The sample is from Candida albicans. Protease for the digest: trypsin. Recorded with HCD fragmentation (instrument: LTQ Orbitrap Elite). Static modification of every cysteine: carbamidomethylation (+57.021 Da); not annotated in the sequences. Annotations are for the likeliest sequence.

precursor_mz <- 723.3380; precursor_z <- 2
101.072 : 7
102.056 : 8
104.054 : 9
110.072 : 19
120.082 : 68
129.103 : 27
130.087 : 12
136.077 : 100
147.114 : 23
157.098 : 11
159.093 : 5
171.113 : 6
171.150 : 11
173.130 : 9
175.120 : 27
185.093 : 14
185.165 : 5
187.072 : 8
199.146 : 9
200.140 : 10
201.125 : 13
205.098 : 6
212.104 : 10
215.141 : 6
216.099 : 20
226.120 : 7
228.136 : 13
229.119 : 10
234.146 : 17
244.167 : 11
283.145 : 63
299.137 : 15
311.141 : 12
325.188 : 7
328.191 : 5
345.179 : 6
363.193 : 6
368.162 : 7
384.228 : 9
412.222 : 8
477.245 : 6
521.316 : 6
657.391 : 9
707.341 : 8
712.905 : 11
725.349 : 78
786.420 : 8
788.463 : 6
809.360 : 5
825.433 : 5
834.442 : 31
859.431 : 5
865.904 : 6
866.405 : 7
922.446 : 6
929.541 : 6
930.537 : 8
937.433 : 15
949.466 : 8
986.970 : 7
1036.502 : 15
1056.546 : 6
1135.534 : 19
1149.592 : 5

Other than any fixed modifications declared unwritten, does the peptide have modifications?
Negative.

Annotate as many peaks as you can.
y1 = 147.114; y4 = 521.316; y7 = 834.442; y8 = 949.466; y10 = 1135.534; b2 = 311.141; b3 = 368.162; y1-H2O = 129.103; y1-NH3 = 130.087; a2 = 283.145; Q immonium = 101.072; E immonium = 102.056; F immonium = 120.082; Y immonium = 136.077

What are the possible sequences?
YFGEDPTDQFVK
Conf.: very strong

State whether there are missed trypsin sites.
None.

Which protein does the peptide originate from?
Formin BNI1 (BNI1, Q5AL52), residues 1493 to 1504.

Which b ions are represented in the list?
b2 and b3.